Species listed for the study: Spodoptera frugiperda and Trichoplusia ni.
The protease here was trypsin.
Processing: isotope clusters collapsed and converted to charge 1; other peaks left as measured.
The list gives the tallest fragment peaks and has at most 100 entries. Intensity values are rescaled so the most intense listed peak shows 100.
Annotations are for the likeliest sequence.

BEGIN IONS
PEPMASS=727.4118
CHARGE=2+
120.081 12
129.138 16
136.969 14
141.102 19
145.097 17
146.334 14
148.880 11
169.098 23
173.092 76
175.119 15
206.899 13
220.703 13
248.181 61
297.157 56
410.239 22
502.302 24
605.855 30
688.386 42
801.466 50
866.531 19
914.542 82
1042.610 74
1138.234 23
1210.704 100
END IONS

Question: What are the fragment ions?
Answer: {"175.119": "y1 +R", "502.302": "y4 +DIV", "688.386": "y5 +W", "801.466": "y6 +L", "914.542": "y7 +L", "1042.610": "y8 +Q", "1210.704": "y10 +PA", "605.855": "y10 2+", "173.092": "b2 +TA", "145.097": "a2", "141.102": "int(AP-CO)", "169.098": "int(AP)", "297.157": "int(PAQ)", "410.239": "int(PAQL)"}

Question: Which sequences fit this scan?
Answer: TAAPAQLLWDIVR
Match probability: 99%

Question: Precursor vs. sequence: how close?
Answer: Theoretical m/z 727.4117; mass error +0.1 ppm.

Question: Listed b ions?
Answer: b2.

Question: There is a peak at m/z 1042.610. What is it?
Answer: Peak at m/z 1042.610, assigned y8: the last 8 residues (QLLWDIVR), charge 1+.

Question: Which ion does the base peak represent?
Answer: m/z: 1210.704 | Ion: y10 | Description: the last 10 residues (PAQLLWDIVR), charge 1+